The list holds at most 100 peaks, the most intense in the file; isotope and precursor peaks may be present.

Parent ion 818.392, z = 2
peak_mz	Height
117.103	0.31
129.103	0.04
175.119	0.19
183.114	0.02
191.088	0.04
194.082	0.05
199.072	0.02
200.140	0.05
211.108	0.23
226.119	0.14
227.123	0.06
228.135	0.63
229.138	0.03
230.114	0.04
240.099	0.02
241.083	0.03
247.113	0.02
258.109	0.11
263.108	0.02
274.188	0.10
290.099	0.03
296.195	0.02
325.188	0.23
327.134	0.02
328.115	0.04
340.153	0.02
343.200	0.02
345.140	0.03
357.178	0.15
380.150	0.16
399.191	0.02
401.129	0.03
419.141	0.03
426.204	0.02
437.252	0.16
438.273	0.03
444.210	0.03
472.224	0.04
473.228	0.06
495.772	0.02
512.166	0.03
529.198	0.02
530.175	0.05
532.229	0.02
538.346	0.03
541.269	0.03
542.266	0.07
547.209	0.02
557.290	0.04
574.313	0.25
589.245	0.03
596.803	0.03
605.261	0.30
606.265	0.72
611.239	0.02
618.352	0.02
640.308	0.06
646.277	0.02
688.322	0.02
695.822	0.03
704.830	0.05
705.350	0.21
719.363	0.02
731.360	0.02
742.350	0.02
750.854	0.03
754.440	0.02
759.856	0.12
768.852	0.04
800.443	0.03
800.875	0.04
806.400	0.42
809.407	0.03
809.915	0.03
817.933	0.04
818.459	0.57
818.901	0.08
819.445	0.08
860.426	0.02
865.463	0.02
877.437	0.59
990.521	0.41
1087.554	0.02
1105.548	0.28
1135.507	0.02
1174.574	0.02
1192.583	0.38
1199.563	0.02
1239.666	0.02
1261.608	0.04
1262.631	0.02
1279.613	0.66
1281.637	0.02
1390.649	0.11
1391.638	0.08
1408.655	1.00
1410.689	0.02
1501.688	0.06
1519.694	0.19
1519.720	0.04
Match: VQESSDLATMHYVR [confident, 99%]
Modified residues: none
Elemental formula: C69H110N20O24S
Calculated monoisotopic mass: 1634.7723 Da
Explained intensity: 62%
Protein match: UTP--glucose-1-phosphate uridylyltransferase (gtaB, A0ABY3Z6V7)
Residues: 113-126
Species: Streptomyces rimosus
Observed mass: 1634.769 Da
Peak assignments: y1+ = 175.119 | a2+ = 200.140 | b2-NH3+ = 211.108 | b2+ = 228.135 | b2+ iso1 = 229.138 | QE-CO internal = 230.114 | QE-H2O internal = 240.099 | QE internal = 258.109 | y2+ = 274.188 | SSD internal = 290.099 | QES-H2O internal = 327.134 | b3-NH3+ = 340.153 | QES internal = 345.140 | b3+ = 357.178 | ESSD internal = 419.141 | b4-H2O+ = 426.204 | y3+ = 437.252 | b4+ = 444.210 | y4-NH3+ = 557.290 | y4+ = 574.313 | y11++ = 640.308 | y5-NH3+ = 688.322 | y12-H2O++ = 695.822 | y12++ = 704.830 | y5+ = 705.350 | y13-H2O++ = 759.856 | y6+ = 806.400 | y7+ = 877.437 | y8+ = 990.521 | y9+ = 1105.548 | y10-H2O+ = 1174.574 | y10+ = 1192.583 | y11-H2O+ = 1261.608 | y11+ = 1279.613 | y12-H2O+ = 1390.649 | y12+ = 1408.655 | y13-NH3+ = 1519.694

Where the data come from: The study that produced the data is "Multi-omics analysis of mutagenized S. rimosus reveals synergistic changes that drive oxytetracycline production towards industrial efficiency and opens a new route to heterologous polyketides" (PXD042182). Biological source: Streptomyces rimosus subsp. rimosus. The sample: material: cells. The protein sample was treated with trypsin for digestion. Note that the instrument was Q Exactive HF. These are deconvoluted peaks, so an ion of higher charge, the precursor included, can appear at its 1+ m/z.